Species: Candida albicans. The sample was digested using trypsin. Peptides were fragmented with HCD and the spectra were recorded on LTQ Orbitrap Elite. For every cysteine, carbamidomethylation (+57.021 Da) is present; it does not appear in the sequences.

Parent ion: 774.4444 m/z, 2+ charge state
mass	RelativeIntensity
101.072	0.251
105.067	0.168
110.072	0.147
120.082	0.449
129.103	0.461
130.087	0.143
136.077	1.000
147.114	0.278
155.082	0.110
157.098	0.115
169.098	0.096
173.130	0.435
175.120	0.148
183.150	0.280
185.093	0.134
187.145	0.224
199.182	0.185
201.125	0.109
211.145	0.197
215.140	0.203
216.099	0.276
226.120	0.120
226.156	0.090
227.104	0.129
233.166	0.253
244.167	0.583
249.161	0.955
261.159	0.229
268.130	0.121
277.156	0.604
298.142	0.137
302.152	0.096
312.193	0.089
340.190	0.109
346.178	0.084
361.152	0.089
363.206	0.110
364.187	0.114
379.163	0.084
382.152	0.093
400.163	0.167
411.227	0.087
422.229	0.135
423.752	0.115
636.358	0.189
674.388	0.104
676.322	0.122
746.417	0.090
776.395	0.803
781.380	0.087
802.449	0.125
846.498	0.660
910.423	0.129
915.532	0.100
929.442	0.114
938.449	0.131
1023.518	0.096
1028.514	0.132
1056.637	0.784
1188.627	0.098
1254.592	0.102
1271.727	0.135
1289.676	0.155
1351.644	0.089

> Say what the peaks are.
147.114 -> y1 +K | 422.229 -> y4 +TSS | 636.358 -> y6 +TL | 846.498 -> y8 +PI | 423.752 -> y8^2+ | 1056.637 -> y10 +PL | 1271.727 -> y12 +SQ | 277.156 -> b2 +IY | 364.187 -> b3 +S | 129.103 -> y1-H2O | 130.087 -> y1-NH3 | 346.178 -> b3-H2O | 249.161 -> a2 | 312.193 -> PIT internal | 361.152 -> YSQ-H2O internal | 379.163 -> YSQ internal | 101.072 -> Q immonium | 136.077 -> Y immonium

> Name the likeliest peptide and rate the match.
IYSQPLPITLTSSK 99%

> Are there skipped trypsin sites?
Missed cleavages: none.